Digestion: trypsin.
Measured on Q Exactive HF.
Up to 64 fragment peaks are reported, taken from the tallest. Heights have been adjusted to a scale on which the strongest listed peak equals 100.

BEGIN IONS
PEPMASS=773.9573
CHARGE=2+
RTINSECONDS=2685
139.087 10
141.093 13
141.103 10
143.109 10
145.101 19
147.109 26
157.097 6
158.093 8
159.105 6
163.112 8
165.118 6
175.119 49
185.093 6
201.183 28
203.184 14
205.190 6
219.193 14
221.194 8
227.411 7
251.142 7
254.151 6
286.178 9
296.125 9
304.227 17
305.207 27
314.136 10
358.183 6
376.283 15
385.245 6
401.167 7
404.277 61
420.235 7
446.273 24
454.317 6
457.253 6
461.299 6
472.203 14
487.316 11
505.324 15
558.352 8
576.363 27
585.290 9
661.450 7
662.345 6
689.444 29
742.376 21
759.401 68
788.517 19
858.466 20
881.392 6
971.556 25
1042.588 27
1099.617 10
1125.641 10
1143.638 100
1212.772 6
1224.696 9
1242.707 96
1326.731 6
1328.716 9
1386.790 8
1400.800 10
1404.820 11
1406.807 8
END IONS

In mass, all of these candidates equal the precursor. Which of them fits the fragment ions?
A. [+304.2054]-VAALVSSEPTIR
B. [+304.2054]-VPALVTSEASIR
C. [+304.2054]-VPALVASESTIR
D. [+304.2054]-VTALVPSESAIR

Option D, [+304.2054]-VTALVPSESAIR.

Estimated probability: 0.99
Peaks accounted for: 175.119 -> y1+; 446.273 -> y4+; 662.345 -> y6+; 759.401 -> y7+; 858.466 -> y8+; 971.556 -> y9+; 1042.588 -> y10+; 1143.638 -> y11+; 404.277 -> b1+; 505.324 -> b2+; 576.363 -> b3+; 689.444 -> b4+; 788.517 -> b5+; 158.093 -> y1-NH3+; 742.376 -> y7-NH3+; 1125.641 -> y11-H2O+; 487.316 -> b2-H2O+; 558.352 -> b3-H2O+; 376.283 -> a1+; 661.450 -> a4+; 157.097 -> PS-CO internal; 185.093 -> PS internal; 286.178 -> TAL internal; 296.125 -> PSE-H2O internal; 314.136 -> PSE internal; 385.245 -> TALV internal; 401.167 -> PSES internal; 472.203 -> PSESA internal; 585.290 -> PSESAI internal